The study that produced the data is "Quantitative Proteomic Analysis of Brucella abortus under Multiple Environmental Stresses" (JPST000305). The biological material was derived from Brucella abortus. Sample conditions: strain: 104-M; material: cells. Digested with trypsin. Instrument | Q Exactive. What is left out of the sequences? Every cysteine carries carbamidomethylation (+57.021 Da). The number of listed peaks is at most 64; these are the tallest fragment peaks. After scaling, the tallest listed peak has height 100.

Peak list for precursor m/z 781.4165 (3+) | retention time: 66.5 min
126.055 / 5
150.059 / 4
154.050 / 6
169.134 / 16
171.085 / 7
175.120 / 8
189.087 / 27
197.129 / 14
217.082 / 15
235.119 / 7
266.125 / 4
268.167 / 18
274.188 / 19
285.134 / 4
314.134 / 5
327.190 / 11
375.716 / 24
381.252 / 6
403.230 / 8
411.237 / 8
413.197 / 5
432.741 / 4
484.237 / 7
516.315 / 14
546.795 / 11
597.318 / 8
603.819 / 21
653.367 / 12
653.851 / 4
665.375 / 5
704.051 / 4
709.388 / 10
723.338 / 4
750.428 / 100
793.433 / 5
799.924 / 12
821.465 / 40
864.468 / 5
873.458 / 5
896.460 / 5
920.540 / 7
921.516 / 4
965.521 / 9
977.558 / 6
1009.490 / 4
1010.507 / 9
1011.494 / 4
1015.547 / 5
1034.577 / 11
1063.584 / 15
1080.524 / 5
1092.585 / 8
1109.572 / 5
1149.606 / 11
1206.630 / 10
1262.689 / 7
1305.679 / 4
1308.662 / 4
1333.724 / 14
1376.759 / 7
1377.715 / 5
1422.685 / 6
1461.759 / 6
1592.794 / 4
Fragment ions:
169.13,internal PV-CO
175.12,y1
189.09,a2
197.13,internal PV
217.08,b2
235.12,internal PH
266.13,internal HQ
268.17,internal PVA
274.19,y2
285.13,internal FH
314.13,b3
327.19,y5^2+
375.72,y6^2+
381.25,internal PVAL
403.23,y3
411.24,y7^2+
413.20,b4
484.24,b5
516.32,y4
597.32,b6
653.37,y5
665.38,internal PVALFH
709.39,y19^3+
750.43,y6
799.92,y14^2+
821.47,y7
873.46,y15^2+
920.54,y8
965.52,y17^2+
1034.58,y9
1063.58,y19^2+
1149.61,y10
1262.69,y11
1308.66,b12
1333.72,y12
1422.69,b13
1592.79,b15
Candidate sequences:
1. SEPVALFHQALDNVAPHIEVR - 99%
Modified residues: none | Molecular formula: C105H164N30O31 | Monoisotopic mass: 2341.2179 Da | Cleavages seen: 18 of 20 | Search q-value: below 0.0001 | Protein: Small ribosomal subunit protein uS7 (rpsG, Q57CQ4) | Species: Brucella abortus | Neutral mass: 2341.228 Da